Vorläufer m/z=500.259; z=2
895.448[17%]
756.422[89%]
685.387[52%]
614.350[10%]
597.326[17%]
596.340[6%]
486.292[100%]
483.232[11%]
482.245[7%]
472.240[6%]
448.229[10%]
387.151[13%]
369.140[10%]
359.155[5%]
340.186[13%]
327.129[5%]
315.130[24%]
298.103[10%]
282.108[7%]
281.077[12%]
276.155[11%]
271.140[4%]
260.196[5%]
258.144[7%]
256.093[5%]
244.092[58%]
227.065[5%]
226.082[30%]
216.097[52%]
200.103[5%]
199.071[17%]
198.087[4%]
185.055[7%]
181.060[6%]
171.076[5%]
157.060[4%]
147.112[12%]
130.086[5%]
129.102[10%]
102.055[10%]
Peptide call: NEAAQPLEK
P(correct): 0.99
Modified residues: none
Chemical formula: C42H70N12O16
From protein: Ketol-acid reductoisomerase (NADP(+)) (ilvC, A0A3E2VDQ2)
Location: 308-316
Species: Enterocloster citroniae
Peaks accounted for:
895.448[17%] [none]
756.422[89%] [y7]
685.387[52%] [y6]
614.350[10%] [y5]
597.326[17%] [y5-NH3]
596.340[6%] [y5-H2O]
486.292[100%] [y4]
483.232[11%] [none]
482.245[7%] [none]
472.240[6%] [none]
448.229[10%] [none]
387.151[13%] [none]
369.140[10%] [b4-NH3]
359.155[5%] [none]
340.186[13%] [PLE internal]
327.129[5%] [none]
315.130[24%] [b3]
298.103[10%] [b3-NH3]
282.108[7%] [none]
281.077[12%] [none]
276.155[11%] [y2]
271.140[4%] [AAQ internal]
260.196[5%] [none]
258.144[7%] [y2-H2O]
256.093[5%] [none]
244.092[58%] [b2]
227.065[5%] [b2-NH3]
226.082[30%] [b2-H2O]
216.097[52%] [a2]
200.103[5%] [AQ internal]
199.071[17%] [none]
198.087[4%] [none]
185.055[7%] [none]
181.060[6%] [none]
171.076[5%] [none]
157.060[4%] [none]
147.112[12%] [y1]
130.086[5%] [y1-NH3]
129.102[10%] [y1-H2O]
102.055[10%] [imm. E]

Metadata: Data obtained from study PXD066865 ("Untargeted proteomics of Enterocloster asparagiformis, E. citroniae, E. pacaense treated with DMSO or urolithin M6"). Sample conditions: material: cell lysate; treatment: vehicle (DMSO); time: 4 h. The peptides result from digestion with trypsin. Run on Orbitrap Fusion.